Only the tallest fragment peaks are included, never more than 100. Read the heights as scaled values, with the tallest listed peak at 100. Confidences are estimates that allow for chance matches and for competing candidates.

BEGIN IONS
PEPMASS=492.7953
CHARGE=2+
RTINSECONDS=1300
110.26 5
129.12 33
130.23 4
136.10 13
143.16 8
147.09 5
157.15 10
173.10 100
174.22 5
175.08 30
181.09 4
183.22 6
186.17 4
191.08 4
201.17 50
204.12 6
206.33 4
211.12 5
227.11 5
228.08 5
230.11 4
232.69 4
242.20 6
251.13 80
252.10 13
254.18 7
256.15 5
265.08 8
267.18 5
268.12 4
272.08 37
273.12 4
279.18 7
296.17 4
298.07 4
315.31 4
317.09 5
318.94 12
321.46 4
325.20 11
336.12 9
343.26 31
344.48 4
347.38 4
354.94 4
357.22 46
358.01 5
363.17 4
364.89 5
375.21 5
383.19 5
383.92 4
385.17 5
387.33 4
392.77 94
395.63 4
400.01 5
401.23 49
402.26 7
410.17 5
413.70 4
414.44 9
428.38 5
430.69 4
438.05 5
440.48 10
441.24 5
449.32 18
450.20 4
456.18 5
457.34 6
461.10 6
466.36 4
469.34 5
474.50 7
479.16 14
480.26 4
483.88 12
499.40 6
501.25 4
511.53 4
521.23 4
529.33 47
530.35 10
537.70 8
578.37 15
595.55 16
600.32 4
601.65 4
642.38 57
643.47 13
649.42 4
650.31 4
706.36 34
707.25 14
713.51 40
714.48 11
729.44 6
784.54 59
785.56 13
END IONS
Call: SLAALKPER [99%]
Modifications: none
Elemental formula: C43H77N13O13
Calculated monoisotopic mass: 983.5764 Da
Precursor error: -0.3 ppm
What each peak is: {"157.15": "y_1-H2O", "173.10": "a_2", "175.08": "y_1", "183.22": "b_2-H2O", "201.17": "b_2", "254.18": "b_3-H2O", "265.08": "y_4^2", "272.08": "b_3", "325.20": "b_4-H2O", "343.26": "b_4", "357.22": "y_6^2", "383.19": "y_3-H2O", "392.77": "y_7^2", "401.23": "y_3", "402.26": "y_3 13C", "440.48": "y_8-H2O^2", "449.32": "y_8^2", "483.88": "precursor-H2O^2", "529.33": "y_4", "530.35": "y_4 13C", "642.38": "y_5", "643.47": "y_5 13C", "713.51": "y_6", "714.48": "y_6 13C", "784.54": "y_7", "785.56": "y_7 13C"}

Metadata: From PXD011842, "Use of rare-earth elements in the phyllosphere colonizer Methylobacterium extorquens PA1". The sample under study is from Methylorubrum extorquens PA1. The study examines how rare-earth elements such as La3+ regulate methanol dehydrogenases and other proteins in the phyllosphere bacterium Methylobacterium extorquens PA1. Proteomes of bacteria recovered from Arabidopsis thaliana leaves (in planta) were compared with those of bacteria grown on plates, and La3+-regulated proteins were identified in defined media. The proteins underwent trypsin digestion. The spectra come from Orbitrap Fusion, and fragmentation was by HCD. Low-resolution MS/MS; allow 0.5 m/z on fragment masses.